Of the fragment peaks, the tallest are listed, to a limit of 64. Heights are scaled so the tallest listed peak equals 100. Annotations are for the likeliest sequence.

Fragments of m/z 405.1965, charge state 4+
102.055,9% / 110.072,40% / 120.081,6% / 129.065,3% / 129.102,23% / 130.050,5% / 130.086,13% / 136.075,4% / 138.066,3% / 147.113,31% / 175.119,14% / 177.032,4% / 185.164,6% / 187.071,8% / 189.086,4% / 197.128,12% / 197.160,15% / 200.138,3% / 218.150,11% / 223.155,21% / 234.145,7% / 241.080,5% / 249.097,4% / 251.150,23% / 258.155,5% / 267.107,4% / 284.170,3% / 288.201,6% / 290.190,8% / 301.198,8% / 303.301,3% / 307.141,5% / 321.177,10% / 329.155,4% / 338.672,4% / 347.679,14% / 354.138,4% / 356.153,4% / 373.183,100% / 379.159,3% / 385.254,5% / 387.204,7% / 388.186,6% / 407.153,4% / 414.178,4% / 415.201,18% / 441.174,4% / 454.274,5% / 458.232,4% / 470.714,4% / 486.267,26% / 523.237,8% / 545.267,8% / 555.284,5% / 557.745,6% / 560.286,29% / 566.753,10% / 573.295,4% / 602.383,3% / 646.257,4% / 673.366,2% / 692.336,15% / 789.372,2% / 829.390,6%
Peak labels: 147.113 y1 +K; 234.145 y2 +S; 321.177 y3 +S; 458.232 y4 +H; 545.267 y5 +S; 692.336 y6 +F; 829.390 y7 +H; 415.201 y7^2+; 523.237 y9^2+ +SE; 566.753 y10^2+ +S; 258.155 b2 +RT; 373.183 b3 +D; 486.267 b4 +L; 573.295 b5 +S; 789.372 b7 +SE; 129.102 y1-18; 130.086 y1-17; 470.714 y8-18^2+; 557.745 y10-18^2+; 356.153 b3-17; 555.284 b5-18; 249.097 int EH-18; 267.107 int EH; 354.138 int SEH; 414.178 int EHF; 441.174 int SSEH; 102.055 imm. E; 110.072 imm. H; 120.081 imm. F
Matches:
- RTDLSSEHFSHSSK 99%
Modifications: none
Monoisotopic mass: 1616.7543 Da
Bond coverage: 11 of 13
Protein: Sperm-associated antigen 5 (SPAG5, Q96R06)
Species: Homo sapiens
Residues whose order the peaks leave open: R1-T2, S6-E7

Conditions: The sample was taken from Homo sapiens. The sample: strain: HEK293; material: cells; extract: total proteome; method: SILAC labelling; fraction: 04. The digesting enzyme was trypsin. Fragmentation used: HCD.